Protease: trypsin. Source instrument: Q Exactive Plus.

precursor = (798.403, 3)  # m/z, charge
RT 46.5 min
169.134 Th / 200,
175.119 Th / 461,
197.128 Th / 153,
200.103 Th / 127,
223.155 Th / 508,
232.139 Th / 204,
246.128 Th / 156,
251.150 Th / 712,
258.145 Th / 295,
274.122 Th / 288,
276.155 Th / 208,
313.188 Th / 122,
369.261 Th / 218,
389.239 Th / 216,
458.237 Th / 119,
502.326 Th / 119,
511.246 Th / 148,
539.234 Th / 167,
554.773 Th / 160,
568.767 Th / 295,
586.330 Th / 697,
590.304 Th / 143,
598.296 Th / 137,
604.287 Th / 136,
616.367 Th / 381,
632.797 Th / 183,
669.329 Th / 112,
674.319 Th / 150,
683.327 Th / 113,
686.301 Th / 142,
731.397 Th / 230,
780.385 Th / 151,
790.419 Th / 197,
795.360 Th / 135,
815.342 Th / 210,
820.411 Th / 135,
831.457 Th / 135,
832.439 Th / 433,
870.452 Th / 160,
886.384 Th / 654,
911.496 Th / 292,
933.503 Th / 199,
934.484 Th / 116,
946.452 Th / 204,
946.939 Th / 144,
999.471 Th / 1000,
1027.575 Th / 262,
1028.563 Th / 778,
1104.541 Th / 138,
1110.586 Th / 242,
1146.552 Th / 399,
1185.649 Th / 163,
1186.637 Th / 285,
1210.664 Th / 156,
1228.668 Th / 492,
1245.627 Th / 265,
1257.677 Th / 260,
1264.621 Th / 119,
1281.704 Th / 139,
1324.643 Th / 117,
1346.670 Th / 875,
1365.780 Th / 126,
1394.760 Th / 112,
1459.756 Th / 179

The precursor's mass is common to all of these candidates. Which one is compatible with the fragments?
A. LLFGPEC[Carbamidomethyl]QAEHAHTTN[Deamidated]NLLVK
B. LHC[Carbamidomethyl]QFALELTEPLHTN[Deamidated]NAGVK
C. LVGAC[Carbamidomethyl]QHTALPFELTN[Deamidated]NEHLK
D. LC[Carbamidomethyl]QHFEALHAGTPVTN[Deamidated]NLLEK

Candidate D, LC[Carbamidomethyl]QHFEALHAGTPVTN[Deamidated]NLLEK.

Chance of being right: 90%
Close rivals: LC[Carbamidomethyl]QHFEALHAGTPVTNN[Deamidated]LLEK, 5%
Annotation for the leading candidate: 276.16 [y2], 389.24 [y3], 502.33 [y4], 616.37 [y5], 731.40 [y6], 832.44 [y7], 1028.56 [y9], 1186.64 [y11], 1257.68 [y12], 274.12 [b2], 539.23 [b4], 686.30 [b5], 815.34 [b6], 886.38 [b7], 999.47 [b8], 568.77 [b9²⁺], 604.29 [b10²⁺], 632.80 [b11²⁺], 683.33 [b12²⁺], 946.45 [b17²⁺], 258.15 [y2-H2O], 674.32 [b12-H2O²⁺], 246.13 [a2], 511.25 [a4], 169.13 [int PV-CO], 197.13 [int PV], 223.16 [int LH-CO], 251.15 [int LH]